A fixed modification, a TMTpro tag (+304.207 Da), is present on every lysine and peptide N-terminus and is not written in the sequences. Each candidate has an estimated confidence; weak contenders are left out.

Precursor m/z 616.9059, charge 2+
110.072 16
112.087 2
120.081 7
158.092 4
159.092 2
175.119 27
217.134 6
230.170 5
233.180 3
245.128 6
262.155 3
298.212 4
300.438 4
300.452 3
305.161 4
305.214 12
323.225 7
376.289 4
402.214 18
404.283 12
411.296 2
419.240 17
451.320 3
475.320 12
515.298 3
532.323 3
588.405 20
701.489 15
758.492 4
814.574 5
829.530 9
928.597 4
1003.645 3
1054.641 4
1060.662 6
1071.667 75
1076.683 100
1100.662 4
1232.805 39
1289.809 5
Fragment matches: 112.087 (imm(R-17)); 120.081 (imm(F)); 158.092 (y1-17); 175.119 (y1); 298.212 (AII internal); 305.161 (y2-17); 305.214 (intact tag); 376.289 (a1); 402.214 (y3-17); 404.283 (b1); 411.296 (AIII internal); 419.240 (y3); 475.320 (b2); 515.298 (y4-17); 532.323 (y4); 588.405 (b3); 701.489 (b4); 758.492 (y6); 814.574 (b5); 829.530 (y7); 1232.805 (precursor)
Peptide: VAIIIPFR
Reliability: 0.50
Not ruled out: VAILIPFR (prob. 0.50)
I/L variants: identical fragment masses.

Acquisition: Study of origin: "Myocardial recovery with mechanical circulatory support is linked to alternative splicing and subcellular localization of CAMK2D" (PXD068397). The sample material stems from Homo sapiens. Protein digestion was performed with trypsin. The mass spectrometer was Q Exactive HF-X. Fragment m/z values are singly charged equivalents where a charge could be assigned, and as recorded otherwise.